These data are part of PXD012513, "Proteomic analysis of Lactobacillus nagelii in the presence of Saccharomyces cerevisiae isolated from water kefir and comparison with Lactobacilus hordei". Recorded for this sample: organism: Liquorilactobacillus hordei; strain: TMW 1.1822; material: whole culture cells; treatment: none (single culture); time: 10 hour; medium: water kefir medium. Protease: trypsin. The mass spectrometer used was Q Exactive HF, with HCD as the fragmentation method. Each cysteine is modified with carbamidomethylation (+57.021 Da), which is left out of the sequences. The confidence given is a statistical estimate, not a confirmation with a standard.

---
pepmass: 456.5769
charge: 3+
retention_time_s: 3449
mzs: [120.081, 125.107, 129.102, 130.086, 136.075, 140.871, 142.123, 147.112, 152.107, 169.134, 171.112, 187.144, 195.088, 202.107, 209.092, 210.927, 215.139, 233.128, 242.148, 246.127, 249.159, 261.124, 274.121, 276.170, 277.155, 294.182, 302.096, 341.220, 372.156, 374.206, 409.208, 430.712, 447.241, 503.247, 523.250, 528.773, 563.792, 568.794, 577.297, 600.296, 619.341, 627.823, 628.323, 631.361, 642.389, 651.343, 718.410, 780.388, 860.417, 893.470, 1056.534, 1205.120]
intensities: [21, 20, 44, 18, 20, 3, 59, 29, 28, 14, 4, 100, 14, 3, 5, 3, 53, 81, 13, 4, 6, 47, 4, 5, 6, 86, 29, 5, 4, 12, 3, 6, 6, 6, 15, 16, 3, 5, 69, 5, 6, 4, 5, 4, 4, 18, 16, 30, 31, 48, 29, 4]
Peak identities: 120.081: imm F; 129.102: y1-H2O; 130.086: y1-NH3; 136.075: imm Y; 147.112: y1; 187.144: a2; 215.139: b2; 233.128: int(PY-CO); 261.124: int(PY); 276.170: y2-H2O; 277.155: y2-NH3; 294.182: y2; 374.206: int(PYL); 409.208: y3; 447.241: y7^2+; 503.247: int(PYLE); 523.250: y4; 528.773: y8^2+; 577.297: y9^2+; 627.823: y10^2+; 628.323: y10^2+ isotope; 651.343: y5; 780.388: y6; 893.470: y7; 1056.534: y8
Shortlist:
1) LTPYLEKNDFK (prob. 0.99)
Mods: none
Formula: C64H98N14O19
Backbone bonds with an ion: 10 of 10
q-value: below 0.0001
Organism: Liquorilactobacillus hordei
Order not fixed by the main ion series: none